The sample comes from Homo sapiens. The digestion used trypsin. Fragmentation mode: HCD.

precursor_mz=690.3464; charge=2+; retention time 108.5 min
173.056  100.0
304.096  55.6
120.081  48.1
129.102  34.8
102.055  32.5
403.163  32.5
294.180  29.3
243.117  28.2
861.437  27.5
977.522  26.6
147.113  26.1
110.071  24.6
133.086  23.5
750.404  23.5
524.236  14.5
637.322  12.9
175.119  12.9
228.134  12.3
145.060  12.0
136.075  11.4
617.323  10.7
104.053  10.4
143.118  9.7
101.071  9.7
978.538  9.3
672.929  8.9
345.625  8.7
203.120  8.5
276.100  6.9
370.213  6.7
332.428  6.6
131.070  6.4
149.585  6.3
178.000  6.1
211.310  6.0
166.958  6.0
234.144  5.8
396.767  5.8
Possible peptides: {"[+43.0058]-EMVVQLLDDFK": "99%"}
Modified residues: carbamylation on the N-terminus
Theoretical neutral mass: 1378.6803 Da
Precursor mass error: -1.5 ppm
Explained intensity: 71%
Taxon: Homo sapiens
Measured neutral mass: 1378.678 Da
Residues the ladder does not order: V4-Q5
Fragment assignments: 147.113: y1; 294.180: y2; 524.236: y4; 637.322: y5; 750.404: y6; 977.522: y8; 173.056: b1; 304.096: b2; 403.163: b3; 129.102: y1-H2O; 861.437: y7-NH3; 145.060: a1; 276.100: a2; 228.134: int. VQ; 101.071: immonium Q; 102.055: immonium E; 104.053: immonium M; 120.081: immonium F